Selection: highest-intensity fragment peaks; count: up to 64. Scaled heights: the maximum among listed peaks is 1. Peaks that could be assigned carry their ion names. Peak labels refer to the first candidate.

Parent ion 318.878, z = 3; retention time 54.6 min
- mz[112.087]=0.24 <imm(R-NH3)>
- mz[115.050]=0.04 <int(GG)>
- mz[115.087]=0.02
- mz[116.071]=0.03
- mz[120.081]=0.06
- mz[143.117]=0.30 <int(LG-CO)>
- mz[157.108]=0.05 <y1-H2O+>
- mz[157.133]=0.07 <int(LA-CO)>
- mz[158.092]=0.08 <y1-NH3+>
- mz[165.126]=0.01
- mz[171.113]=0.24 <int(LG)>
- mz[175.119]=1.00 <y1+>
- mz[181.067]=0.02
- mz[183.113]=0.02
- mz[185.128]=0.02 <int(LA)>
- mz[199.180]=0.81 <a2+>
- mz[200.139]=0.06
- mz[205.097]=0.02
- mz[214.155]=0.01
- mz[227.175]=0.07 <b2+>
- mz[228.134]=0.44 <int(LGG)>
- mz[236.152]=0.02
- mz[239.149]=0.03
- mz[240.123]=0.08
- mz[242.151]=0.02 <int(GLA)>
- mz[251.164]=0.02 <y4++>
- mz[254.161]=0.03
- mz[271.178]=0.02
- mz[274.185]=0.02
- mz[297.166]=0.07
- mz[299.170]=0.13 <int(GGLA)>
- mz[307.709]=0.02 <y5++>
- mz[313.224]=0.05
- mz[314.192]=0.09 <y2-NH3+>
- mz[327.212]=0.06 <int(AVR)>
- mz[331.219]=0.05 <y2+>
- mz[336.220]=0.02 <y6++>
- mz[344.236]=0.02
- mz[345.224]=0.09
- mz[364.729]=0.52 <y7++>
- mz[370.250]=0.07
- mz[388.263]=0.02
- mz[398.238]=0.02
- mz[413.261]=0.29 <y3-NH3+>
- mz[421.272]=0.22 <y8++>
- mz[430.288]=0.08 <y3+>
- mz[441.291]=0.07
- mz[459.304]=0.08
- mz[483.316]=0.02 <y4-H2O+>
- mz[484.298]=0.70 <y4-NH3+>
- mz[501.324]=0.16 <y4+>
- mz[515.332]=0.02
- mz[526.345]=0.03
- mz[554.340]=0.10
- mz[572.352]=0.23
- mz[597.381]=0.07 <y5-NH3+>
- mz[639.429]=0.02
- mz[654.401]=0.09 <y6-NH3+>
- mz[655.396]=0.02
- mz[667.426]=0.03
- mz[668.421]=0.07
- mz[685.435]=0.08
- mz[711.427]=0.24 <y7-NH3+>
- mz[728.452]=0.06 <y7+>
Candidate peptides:
#1 LLGGLAVRR - 99%
Chemical formula: C42H79N15O10
Calculated mass: 953.6134 Da
Backbone bonds with an ion: 8 of 8
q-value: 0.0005

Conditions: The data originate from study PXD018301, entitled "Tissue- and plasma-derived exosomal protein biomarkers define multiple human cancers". The study covers Homo sapiens and Mus musculus. Sample conditions: strain: Pan02 (pancreatic cancer cell line); material: exosomes from cell culture supernatant; extract: sequential ultracentrifugation, tryptic digest. Digestion of the proteins employed trypsin. Fragmented by HCD.